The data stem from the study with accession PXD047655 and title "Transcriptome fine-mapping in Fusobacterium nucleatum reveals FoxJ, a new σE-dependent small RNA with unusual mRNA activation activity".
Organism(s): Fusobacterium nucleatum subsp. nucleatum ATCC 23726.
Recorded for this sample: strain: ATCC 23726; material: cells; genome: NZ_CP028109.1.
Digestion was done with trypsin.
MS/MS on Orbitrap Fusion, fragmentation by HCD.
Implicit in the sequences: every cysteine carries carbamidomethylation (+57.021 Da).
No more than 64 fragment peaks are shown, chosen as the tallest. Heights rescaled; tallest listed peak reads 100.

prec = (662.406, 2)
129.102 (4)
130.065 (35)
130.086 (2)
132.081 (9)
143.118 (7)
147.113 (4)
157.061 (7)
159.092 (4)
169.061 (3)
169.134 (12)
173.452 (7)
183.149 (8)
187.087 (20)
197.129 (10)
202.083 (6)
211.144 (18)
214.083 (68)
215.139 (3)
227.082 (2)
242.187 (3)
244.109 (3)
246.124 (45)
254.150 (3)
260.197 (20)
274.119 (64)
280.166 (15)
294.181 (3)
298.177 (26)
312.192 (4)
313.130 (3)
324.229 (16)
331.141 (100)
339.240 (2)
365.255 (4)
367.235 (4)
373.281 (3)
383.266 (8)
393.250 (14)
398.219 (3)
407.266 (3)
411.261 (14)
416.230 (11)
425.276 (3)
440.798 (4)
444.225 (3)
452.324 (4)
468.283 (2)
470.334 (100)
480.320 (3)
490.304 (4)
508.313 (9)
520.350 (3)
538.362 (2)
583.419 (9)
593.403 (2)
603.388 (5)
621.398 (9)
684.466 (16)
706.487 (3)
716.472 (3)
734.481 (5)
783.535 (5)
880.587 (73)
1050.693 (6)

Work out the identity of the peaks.
y1 +K 147.113
y2 +L 260.197
y3 +I 373.281
y4 +P 470.334
y5 +L 583.419
y6 +T 684.466
y7 +V 783.535
y8 +P 880.587
y8²⁺ 440.798
y10 +GI 1050.693
b2 +SW 274.119
b3 +G 331.141
b4 +I 444.225
y1-H2O 129.102
y1-NH3 130.086
y2-H2O 242.187
y4-H2O 452.324
y7-H2O²⁺ 383.266
b3-H2O 313.130
a2 246.124
a4 416.230
internal PV-CO 169.134
internal IP-CO 183.149
internal PV 197.129
internal IP 211.144
internal TL 215.139
internal WG 244.109
internal PVT-H2O 280.166
internal TLP-H2O 294.181
internal PVT 298.177
internal TLP 312.192
internal LPI 324.229
internal GIPV 367.235
internal IPVT 411.261
internal TLPI 425.276
internal PVTLP 508.313
internal PVTLPI 621.398
immonium W 159.092

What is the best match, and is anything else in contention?
SWGIPVTLPILK (prob. 0.99)

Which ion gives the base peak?
Identity of m/z 331.141: b3 - the first 3 residues (SWG), charge 1+.

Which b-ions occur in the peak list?
b2, b3 and b4.

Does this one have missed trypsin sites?
It has none.

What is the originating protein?
Peptidase C26 (HMPREF0397_0372, D5RAY7), residues 40 to 51.